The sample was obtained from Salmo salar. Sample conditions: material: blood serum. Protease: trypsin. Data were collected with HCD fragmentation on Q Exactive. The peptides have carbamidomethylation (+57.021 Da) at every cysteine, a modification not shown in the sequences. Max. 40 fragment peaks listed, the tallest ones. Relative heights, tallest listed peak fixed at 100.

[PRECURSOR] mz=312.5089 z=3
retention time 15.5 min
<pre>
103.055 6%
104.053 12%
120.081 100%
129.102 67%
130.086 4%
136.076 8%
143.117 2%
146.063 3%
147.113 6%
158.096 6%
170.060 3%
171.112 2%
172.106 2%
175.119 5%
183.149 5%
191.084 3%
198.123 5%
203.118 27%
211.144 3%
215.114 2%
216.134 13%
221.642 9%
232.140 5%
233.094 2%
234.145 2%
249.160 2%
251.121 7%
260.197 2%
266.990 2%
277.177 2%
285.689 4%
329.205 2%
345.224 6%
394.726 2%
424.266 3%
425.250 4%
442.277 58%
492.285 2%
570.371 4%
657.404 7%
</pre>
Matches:
* FMSKPLGR (prob. 0.99)
Modified residues: none
Formula: C42H70N12O10S
Mass error: -1.1 ppm
Bond coverage: 7 of 7
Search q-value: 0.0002
Observed mass: 934.505 Da
Residues whose order the peaks leave open: none
Ion assignments:
<pre>
103.055 6% "?"
104.053 12% "immonium M"
120.081 100% "immonium F"
129.102 67% "?"
130.086 4% "?"
136.076 8% "?"
143.117 2% "internal LG-CO"
146.063 3% "?"
147.113 6% "?"
158.096 6% "?"
170.060 3% "?"
171.112 2% "internal LG"
172.106 2% "?"
175.119 5% "y1"
183.149 5% "internal PL-CO"
191.084 3% "?"
198.123 5% "internal SK-H2O"
203.118 27% "?"
211.144 3% "internal PL"
215.114 2% "y2-NH3"
216.134 13% "internal SK"
221.642 9% "y4^2+"
232.140 5% "y2"
233.094 2% "?"
234.145 2% "?"
249.160 2% "?"
251.121 7% "a2"
260.197 2% "?"
266.990 2% "?"
277.177 2% "y5-NH3^2+"
285.689 4% "y5^2+"
329.205 2% "y6^2+"
345.224 6% "y3"
394.726 2% "y7^2+"
424.266 3% "y4-H2O"
425.250 4% "y4-NH3"
442.277 58% "y4"
492.285 2% "?"
570.371 4% "y5"
657.404 7% "y6"
</pre>